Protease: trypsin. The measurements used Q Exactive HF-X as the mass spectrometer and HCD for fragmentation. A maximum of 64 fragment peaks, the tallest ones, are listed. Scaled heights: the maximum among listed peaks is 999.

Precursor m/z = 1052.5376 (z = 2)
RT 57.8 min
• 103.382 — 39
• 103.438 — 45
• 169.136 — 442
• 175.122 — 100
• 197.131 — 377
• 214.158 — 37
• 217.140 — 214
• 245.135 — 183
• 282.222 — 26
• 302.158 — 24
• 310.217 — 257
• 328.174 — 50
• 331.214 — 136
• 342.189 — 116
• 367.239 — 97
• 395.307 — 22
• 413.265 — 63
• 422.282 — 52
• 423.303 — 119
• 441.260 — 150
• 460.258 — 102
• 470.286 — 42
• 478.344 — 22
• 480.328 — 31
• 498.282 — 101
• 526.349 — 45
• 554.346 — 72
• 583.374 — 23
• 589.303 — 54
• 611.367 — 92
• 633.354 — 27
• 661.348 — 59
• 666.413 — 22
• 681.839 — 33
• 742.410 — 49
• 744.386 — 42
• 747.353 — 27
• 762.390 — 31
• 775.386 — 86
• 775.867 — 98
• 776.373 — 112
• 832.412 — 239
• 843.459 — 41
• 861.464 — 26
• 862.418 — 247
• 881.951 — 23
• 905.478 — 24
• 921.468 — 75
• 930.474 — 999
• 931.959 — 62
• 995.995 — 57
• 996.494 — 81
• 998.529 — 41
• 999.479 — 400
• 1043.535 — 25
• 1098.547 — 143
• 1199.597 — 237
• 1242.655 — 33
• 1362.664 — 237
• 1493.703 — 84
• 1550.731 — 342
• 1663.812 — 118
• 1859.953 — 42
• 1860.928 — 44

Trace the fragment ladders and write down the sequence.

The precursor is at m/z 1052.5376, its charge is 2+, and its neutral mass is 2103.061 Da.

y ladder from the C-terminus, baseline water + proton = 19.018:
y1 175.122: +156.104 = R
y 331.214: +156.092 = perhaps R, or G + V (order unknown)
y 460.258: +129.044 = E
y 589.303: +129.045 = E
y 775.386: +186.083 = W
y 862.418: +87.032 = S
y 999.479: +137.061 = H
y 1098.547: +99.068 = V
y 1199.597: +101.050 = T
y 1362.664: +163.067 = Y
y 1493.703: +131.039 = M
y 1550.731: +57.028 = G
y 1663.812: +113.081 = L/I
y 1859.953: +196.141 = perhaps P + V (order unknown)
The gap from the last y ion to the whole peptide (MH+) is 244.11, which corresponds to perhaps F + P, or L/I + M (order unknown)

b ladder, read from the N-terminal end, beginning with a proton (1.007):
b2 245.135: +244.128 = perhaps F + P, or L/I + M (order unknown)
b3 342.189: +97.054 = P
b4 441.260: +99.071 = V
b5 554.346: +113.086 = L/I
b6 611.367: +57.021 = G
b7 742.410: +131.043 = M
b8 905.478: +163.068 = Y
b 1242.655: +337.177 = a gap of unknown composition

Sequence with mass gaps: [gap 244.128]PVLGMYTVHSWEE[gap 156.092]R. L is written for L/I.

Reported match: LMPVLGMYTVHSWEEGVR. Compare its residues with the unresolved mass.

Gap 244.128 -> LM (244.125)
Gap 156.092 -> GV (156.090)
Its calculated mass is 2103.028 Da, and the precursor gives 2103.061.

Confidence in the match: very strong
Peak labels: 169.136 internal PV-CO | 175.122 y1 | 197.131 internal PV | 217.140 a2 | 245.135 b2 | 302.158 internal LGM | 310.217 internal PVL | 328.174 internal MPV | 331.214 y3 | 342.189 b3 | 367.239 internal PVLG | 413.265 a4 | 441.260 b4 | 460.258 y4 | 498.282 internal PVLGM | 526.349 a5 | 554.346 b5 | 583.374 a6 | 589.303 y5 | 611.367 b6 | 661.348 internal PVLGMY | 681.839 y11++ | 742.410 b7 | 747.353 y12++ | 775.386 y6 | 775.867 y13++ | 776.373 y13++ iso1 | 832.412 y14++ | 862.418 y7 | 881.951 y15++ | 905.478 b8 | 921.468 y16-H2O++ | 930.474 y16++ | 995.995 y17++ | 996.494 y17++ iso1 | 999.479 y8 | 1043.535 precursor-H2O++ | 1098.547 y9 | 1199.597 y10 | 1242.655 b11 | 1362.664 y11 | 1493.703 y12 | 1550.731 y13 | 1663.812 y14 | 1859.953 y16